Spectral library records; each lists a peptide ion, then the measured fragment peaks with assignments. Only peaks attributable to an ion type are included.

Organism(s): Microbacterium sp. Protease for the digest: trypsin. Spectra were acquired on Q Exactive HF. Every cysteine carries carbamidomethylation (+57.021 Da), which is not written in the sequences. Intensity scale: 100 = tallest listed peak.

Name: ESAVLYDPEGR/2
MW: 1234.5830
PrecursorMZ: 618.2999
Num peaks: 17
86.097 40 immonium L/I
102.055 6 a1
143.118 15 internal-AV-CO
171.113 4 internal-AV
175.119 16 y1
187.073 4 internal-EG
199.072 17 b2-H2O
217.082 4 b2
232.142 19 y2
258.146 5 internal-SAV
270.109 30 b3-H2O
288.119 24 b3
369.178 16 b4-H2O
458.237 100 y4
573.265 17 y5
736.328 35 y6
849.411 49 y7
ID confidence: confident, 99%